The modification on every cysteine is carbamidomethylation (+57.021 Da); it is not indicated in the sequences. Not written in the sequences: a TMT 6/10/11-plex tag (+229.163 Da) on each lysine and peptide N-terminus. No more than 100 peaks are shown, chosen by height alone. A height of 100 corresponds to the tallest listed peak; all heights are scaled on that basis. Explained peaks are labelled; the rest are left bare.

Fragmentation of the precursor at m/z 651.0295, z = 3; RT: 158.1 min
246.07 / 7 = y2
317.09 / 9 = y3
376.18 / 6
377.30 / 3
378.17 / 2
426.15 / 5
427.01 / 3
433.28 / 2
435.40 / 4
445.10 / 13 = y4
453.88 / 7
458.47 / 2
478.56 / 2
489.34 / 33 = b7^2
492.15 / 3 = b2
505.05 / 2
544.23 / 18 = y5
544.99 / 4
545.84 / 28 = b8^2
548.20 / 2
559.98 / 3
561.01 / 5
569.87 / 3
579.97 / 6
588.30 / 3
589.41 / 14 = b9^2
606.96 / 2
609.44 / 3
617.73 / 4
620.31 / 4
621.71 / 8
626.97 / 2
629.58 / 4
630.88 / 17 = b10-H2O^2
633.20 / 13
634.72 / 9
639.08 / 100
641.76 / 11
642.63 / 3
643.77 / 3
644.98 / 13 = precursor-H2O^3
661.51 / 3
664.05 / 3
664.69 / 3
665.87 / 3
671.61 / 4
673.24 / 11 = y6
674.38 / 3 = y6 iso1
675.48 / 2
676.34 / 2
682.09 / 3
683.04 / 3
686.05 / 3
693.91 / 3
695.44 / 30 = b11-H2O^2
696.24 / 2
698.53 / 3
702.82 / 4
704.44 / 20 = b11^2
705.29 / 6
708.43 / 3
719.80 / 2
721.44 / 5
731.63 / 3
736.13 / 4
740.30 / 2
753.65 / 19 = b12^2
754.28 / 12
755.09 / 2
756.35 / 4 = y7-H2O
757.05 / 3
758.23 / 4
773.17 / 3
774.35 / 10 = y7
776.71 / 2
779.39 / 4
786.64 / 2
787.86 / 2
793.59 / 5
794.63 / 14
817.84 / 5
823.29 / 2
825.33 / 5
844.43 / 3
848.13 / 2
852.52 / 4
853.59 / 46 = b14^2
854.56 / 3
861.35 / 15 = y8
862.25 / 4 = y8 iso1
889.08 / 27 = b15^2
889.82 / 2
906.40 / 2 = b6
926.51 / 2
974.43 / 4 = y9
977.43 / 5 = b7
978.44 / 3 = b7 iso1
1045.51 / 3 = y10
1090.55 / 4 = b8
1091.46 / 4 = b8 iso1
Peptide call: VYDSVLALSTEVQAAR
Est. probability: 99%
Alternative assignments: none found
PTMs: only the fixed ones | Monoisotopic mass: 1950.0625 Da | Source protein: Claudin-5 (CLDN5, O00501) | Residues: 66-81 | Neutral mass: 1950.067 Da

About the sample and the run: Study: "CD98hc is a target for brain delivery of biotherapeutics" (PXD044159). Species: Homo sapiens. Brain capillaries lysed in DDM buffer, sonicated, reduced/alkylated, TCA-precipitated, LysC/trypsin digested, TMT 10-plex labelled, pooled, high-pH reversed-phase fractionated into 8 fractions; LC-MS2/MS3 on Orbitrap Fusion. Proteins were cut into peptides with trypsin. Fragment spectra were generated by CID and measured on Orbitrap Fusion. Fragments were measured at unit resolution, so match them within 0.5 m/z.